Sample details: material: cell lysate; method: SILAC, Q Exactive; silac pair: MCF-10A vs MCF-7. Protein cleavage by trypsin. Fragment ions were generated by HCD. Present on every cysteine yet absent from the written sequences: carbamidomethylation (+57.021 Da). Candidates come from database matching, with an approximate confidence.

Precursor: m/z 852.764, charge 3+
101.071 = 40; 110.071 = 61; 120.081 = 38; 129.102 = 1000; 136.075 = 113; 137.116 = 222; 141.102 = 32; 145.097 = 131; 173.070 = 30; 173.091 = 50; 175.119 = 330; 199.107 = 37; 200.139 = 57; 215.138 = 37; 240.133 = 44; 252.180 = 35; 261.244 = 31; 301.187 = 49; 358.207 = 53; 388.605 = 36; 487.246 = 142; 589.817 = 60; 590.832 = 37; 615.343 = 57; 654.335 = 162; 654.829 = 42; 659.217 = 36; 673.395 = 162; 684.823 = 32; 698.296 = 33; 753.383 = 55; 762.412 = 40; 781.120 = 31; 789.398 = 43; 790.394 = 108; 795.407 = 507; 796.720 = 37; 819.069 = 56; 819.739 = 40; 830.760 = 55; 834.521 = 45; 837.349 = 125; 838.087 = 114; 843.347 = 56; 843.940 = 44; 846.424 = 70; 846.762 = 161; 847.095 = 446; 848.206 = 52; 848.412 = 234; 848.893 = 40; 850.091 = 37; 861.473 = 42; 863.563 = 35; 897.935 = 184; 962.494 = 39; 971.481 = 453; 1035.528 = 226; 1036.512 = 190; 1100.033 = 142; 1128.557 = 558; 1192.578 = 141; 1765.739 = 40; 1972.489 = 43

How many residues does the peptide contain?
22 residues in total.

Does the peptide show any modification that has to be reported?
Nope.

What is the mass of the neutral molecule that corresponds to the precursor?
Take the m/z, subtract 1.00728, multiply what remains by 3, and you get 2555.270 Da.

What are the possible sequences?
1) TAKGEKFVMQEEFSRDGKALER (0.99)

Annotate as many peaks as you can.
1128.557 (y19++), 795.407 (y20+++), 971.481 (y16++), 847.095 (precursor-NH3+++), 175.119 (y1), 848.412 (y14++), 1035.528 (y17++), 897.935 (y15++), 673.395 (y6), 654.335 (y11++), 846.762 (precursor-H2O+++), 1100.033 (y18++), 487.246 (b5), 145.097 (a2), 589.817 (y10++), 615.343 (b6), 200.139 (int. AK), 358.207 (b4), 173.091 (b2), 301.187 (b3), 861.473 (b8), 101.071 (Q immonium), 762.412 (b7), 120.081 (F immonium)